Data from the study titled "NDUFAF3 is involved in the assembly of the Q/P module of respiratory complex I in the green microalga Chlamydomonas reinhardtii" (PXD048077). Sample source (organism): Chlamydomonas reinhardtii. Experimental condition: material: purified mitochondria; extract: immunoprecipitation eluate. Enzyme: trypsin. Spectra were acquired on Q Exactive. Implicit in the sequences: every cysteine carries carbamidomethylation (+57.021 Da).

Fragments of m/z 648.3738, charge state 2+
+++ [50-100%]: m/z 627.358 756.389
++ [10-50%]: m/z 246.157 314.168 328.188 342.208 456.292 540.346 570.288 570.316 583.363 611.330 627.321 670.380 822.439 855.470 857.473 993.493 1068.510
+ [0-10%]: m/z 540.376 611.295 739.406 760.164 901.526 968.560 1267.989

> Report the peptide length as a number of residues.
The peptide has 12 residues.

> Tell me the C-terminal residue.
Arginine, written R.

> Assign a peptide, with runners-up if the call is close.
VDLLVEGNPLAR (secure, 99%)

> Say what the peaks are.
y2 246.157, y4 456.292, y6 627.358, y7 756.389, y8 855.470, y9 968.560, b3 328.188, b5 540.346, y3-NH3 342.208, b8-H2O 822.439

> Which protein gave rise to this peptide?
Uncharacterized protein (CHLRE_09g402997v5, A0A2K3DF58), residues 110 to 121.